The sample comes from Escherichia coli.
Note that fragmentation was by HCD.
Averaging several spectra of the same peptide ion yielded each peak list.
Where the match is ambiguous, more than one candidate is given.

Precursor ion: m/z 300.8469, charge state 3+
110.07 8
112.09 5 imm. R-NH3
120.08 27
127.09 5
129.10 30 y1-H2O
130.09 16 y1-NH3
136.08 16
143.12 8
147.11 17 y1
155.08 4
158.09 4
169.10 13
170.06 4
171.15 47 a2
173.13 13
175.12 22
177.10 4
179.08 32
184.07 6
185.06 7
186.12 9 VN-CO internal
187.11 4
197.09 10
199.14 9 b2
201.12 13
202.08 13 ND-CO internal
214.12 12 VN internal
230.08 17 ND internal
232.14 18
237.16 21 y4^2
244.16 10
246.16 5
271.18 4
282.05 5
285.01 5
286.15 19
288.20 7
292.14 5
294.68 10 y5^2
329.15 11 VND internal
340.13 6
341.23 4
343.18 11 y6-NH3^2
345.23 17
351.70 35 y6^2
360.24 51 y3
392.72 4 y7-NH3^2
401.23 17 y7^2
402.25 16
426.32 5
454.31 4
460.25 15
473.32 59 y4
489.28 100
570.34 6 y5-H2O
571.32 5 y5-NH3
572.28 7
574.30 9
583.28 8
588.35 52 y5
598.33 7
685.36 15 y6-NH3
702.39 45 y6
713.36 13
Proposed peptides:
1. VVNDLGRK	0.99
Modified residues: none
Chemical formula: C38H69N13O12
Monoisotopic mass: 899.5189 Da
Intensity explained: 51%
Bond coverage: 6 of 7
Source protein: Phosphoglucomutase (pgm, P36938)
Taxon: Escherichia coli
Order taken from the database: G6-R7